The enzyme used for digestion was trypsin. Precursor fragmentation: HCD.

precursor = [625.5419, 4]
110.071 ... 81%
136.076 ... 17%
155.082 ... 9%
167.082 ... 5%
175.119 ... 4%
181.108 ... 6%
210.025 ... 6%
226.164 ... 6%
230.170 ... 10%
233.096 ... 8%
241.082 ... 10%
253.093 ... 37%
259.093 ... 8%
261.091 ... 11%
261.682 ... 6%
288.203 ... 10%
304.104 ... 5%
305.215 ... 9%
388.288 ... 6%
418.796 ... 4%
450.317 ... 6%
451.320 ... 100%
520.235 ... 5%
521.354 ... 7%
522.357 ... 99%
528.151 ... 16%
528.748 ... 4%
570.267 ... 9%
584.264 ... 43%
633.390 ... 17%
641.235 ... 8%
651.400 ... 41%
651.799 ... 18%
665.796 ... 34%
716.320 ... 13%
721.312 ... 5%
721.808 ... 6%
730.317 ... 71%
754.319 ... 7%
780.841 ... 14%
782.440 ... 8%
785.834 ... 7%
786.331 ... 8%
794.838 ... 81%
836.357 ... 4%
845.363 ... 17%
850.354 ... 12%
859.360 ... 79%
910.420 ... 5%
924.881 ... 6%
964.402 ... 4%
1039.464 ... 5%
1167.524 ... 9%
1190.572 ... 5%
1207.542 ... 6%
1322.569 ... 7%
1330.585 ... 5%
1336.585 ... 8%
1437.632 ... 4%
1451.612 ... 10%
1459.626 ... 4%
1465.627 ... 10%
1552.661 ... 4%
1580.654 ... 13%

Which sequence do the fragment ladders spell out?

The precursor's neutral mass is 2498.138 Da, given m/z 625.5419 and charge 4+.

y ions read from the C-terminal end; the starting point is water plus a proton (19.018):
y1 451.320: +432.302 = K(+304.21)
y2 522.357: +71.037 = A
y3 651.400: +129.043 = E
y4 782.440: +131.040 = M
Delta mass, final y ion to intact peptide (MH+): 1716.71 = a gap, left open

For the b series, read from the N-terminus and start from a proton (1.007):
b2 253.093: +252.086 = maybe D + H; order not shown
b4 528.151: +275.058 = maybe C(+57.02) + D; order not shown
b5 641.235: +113.084 = L/I
b6 754.319: +113.084 = L/I
b7 910.420: +156.101 = R
b8 1039.464: +129.044 = E
b9 1167.524: +128.060 = Q
b10 1330.585: +163.061 = Y
b11 1459.626: +129.041 = E

The complement of y 782.440 lies 258.09 from b 1459.626: perhaps E + E

These singly charged ions give only part of the sequence: <gap 252.086><gap 275.058>LLREQYE<gap 258.09>MEAK(+304.21). Leu and Ile weigh the same, so both are written L.

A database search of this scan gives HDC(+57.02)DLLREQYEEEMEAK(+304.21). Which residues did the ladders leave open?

The gap of 252.086 is HD, calculated 252.086.
The gap of 275.058 is C(+57.02)D, calculated 275.058.
The gap of 258.09 is EE, calculated 258.085.
The peptide's calculated mass is 2498.138 Da.

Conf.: 99%
Peak identities:
ion	m/z
imm(H)	110.071
imm(Y)	136.076
y1^2	226.164
internal-EM-28	233.096
internal-EE-18	241.082
b2	253.093
internal-EE	259.093
internal-EM	261.091
y2^2	261.682
whole tag	305.215
y1	451.320
b8^2	520.235
y2	522.357
b4	528.151
b9^2	584.264
y3-18	633.390
b5	641.235
y3	651.400
b10^2	665.796
b11-18^2	721.312
b11-17^2	721.808
b11^2	730.317
b6	754.319
y4	782.440
b12-18^2	785.834
b12-17^2	786.331
b12^2	794.838
b13-18^2	850.354
b13^2	859.360
b7	910.420
b14^2	924.881
b8	1039.464
b9	1167.524
b10	1330.585
b11	1459.626